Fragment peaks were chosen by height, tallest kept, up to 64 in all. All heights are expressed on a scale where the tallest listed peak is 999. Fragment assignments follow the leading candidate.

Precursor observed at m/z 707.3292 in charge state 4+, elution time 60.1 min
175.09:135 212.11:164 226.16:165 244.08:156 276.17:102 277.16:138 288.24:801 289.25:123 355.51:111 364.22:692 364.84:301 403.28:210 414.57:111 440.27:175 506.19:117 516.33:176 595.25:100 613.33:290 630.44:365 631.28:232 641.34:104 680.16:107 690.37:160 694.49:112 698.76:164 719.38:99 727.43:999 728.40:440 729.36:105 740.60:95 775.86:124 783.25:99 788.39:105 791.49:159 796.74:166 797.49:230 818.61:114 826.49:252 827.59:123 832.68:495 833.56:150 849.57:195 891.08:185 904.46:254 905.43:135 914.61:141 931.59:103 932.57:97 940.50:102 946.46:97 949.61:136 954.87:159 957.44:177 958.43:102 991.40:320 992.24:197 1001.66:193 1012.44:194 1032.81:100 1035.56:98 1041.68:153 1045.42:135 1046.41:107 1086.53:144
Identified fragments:
y1: 175.09
y2: 288.24
y3: 403.28
y4: 516.33
y5: 630.44
y6: 727.43
y6^2: 364.22
b2: 244.08
b4: 506.19
b7: 783.25
b9: 1045.42
b17^2: 949.61
y5-17: 613.33
b2-18: 226.16
b18-17^2 or b18-18^2: 991.40
y6 iso1: 728.40
b9 iso1: 1046.41
What it could be:
1) DKFDSCSFDLEVHESTGTTPNIDIR, probability 99%
Formula: C120H184N32O45S | Theoretical neutral mass: 2825.2814 Da | Bonds covered: 11 of 24 | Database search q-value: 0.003 | Taxon: Homo sapiens | Observed mass: 2825.288 Da | Residues the ladder does not order: D1-K2, F3-D4, S5-S7, F8-D9, L10-G17

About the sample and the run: Organism: Homo sapiens. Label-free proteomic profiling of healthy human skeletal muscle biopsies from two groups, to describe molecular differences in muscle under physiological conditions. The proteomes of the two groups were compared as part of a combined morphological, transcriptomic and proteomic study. Conditions of this sample: material: skeletal muscle biopsy; clinical group: healthy (no neuromuscular disorder); extract: whole tissue protein lysate, tryptic digest. The proteins were cleaved with trypsin. MS instrument: Orbitrap Fusion Lumos | fragmentation: HCD. Expect fragment mass errors of up to 0.5 m/z.